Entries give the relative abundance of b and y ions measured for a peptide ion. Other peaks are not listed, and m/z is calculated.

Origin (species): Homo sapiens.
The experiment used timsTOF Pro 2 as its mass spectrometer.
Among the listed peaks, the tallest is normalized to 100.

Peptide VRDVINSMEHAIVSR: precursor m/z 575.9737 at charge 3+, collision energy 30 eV
m/z 341.7034: 93 <y6²⁺>,
m/z 361.2194: 25 <y3>,
m/z 470.2722: 66 <b4>,
m/z 474.3035: 70 <y4>,
m/z 515.2609: 57 <y9²⁺>,
m/z 545.3406: 66 <y5>,
m/z 572.2824: 69 <y10²⁺>,
m/z 583.3562: 63 <b5>,
m/z 591.2902: 89 <b10²⁺>,
m/z 682.3995: 100 <y6>,
m/z 697.3992: 53 <b6>,
m/z 732.8850: 64 <b13²⁺>,
m/z 735.8721: 79 <y13²⁺>,
m/z 784.4312: 75 <b7>,
m/z 811.4421: 55 <y7>,
m/z 915.4717: 46 <b8>,
m/z 1029.5146: 75 <y9>,
m/z 1044.5143: 71 <b9>

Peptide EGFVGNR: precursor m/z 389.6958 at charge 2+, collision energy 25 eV
m/z 334.1397: 68 <b3>,
m/z 346.1833: 48 <y3>,
m/z 445.2518: 100 <y4>,
m/z 592.3202: 40 <y5>,
m/z 649.3416: 27 <y6>

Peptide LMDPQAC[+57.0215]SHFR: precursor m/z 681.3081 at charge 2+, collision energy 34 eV
m/z 322.1874: 43 <y2>,
m/z 360.1588: 38 <b3>,
m/z 457.2115: 75 <b4>,
m/z 459.2463: 78 <y3>,
m/z 546.2783: 54 <y4>,
m/z 585.2701: 36 <b5>,
m/z 656.3073: 21 <b6>,
m/z 706.3090: 100 <y5>,
m/z 777.3461: 45 <y6>,
m/z 816.3379: 19 <b7>,
m/z 903.3699: 9 <b8>,
m/z 905.4047: 42 <y7>,
m/z 1002.4574: 84 <y8>,
m/z 1040.4288: 98 <b9>,
m/z 1117.4844: 55 <y9>,
m/z 1187.4972: 27 <b10>,
m/z 1248.5248: 46 <y10>

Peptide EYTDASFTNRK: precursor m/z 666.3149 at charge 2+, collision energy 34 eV
m/z 293.1132: 58 <b2>,
m/z 394.1609: 23 <b3>,
m/z 580.2249: 72 <b5>,
m/z 665.3729: 58 <y5>,
m/z 752.4050: 82 <y6>,
m/z 823.4421: 100 <y7>,
m/z 938.4690: 71 <y8>,
m/z 1039.5167: 45 <y9>

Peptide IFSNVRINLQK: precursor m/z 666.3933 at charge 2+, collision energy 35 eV
m/z 388.2554: 38 <y3>,
m/z 502.2984: 100 <y4>,
m/z 615.3824: 53 <y5>,
m/z 717.4042: 56 <b6>,
m/z 771.4835: 36 <y6>,
m/z 1057.6152: 81 <b9>,
m/z 1071.6270: 56 <y9>,
m/z 1218.6953: 14 <y10>

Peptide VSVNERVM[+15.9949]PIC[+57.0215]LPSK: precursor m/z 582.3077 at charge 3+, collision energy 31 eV
m/z 331.1976: 34 <y3>,
m/z 407.7282: 85 <y7²⁺>,
m/z 444.2816: 45 <y4>,
m/z 529.2617: 38 <b5>,
m/z 571.3054: 54 <b10²⁺>,
m/z 673.3520: 62 <y11²⁺>,
m/z 685.3628: 43 <b6>,
m/z 730.3734: 67 <y12²⁺>,
m/z 779.9077: 91 <y13²⁺>,
m/z 814.4492: 100 <y7>,
m/z 823.4236: 73 <y14²⁺>

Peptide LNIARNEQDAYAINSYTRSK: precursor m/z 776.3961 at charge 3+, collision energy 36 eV
m/z 228.1343: 30 <b2>,
m/z 371.1981: 100 <y6²⁺>,
m/z 390.2459: 65 <y3>,
m/z 484.7616: 93 <y8²⁺>,
m/z 527.7675: 12 <b9²⁺>,
m/z 644.8177: 72 <b11²⁺>,
m/z 654.3569: 46 <y5>,
m/z 741.3890: 38 <y6>,
m/z 837.4157: 54 <b15²⁺>,
m/z 855.4319: 67 <y7>,
m/z 968.5160: 13 <y8>,
m/z 969.4713: 52 <b17²⁺>,
m/z 993.9850: 62 <y17²⁺>,
m/z 1039.5531: 60 <y9>,
m/z 1107.5486: 56 <y19²⁺>,
m/z 1125.5647: 79 <b10>

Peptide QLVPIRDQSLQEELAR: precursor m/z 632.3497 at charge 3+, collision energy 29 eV
m/z 242.1499: 33 <b2>,
m/z 246.1561: 21 <y2>,
m/z 341.2183: 28 <b3>,
m/z 359.2401: 24 <y3>,
m/z 488.2827: 17 <y4>,
m/z 519.2905: 31 <b9²⁺>,
m/z 617.3253: 29 <y5>,
m/z 672.8469: 27 <y11²⁺>,
m/z 729.3890: 16 <y12²⁺>,
m/z 745.3839: 31 <y6>,
m/z 777.9153: 100 <y13²⁺>,
m/z 827.4496: 41 <y14²⁺>,
m/z 858.4680: 8 <y7>,
m/z 883.9916: 15 <y15²⁺>,
m/z 945.5000: 15 <y8>,
m/z 950.5418: 24 <b8>,
m/z 1037.5739: 14 <b9>,
m/z 1150.6578: 10 <b10>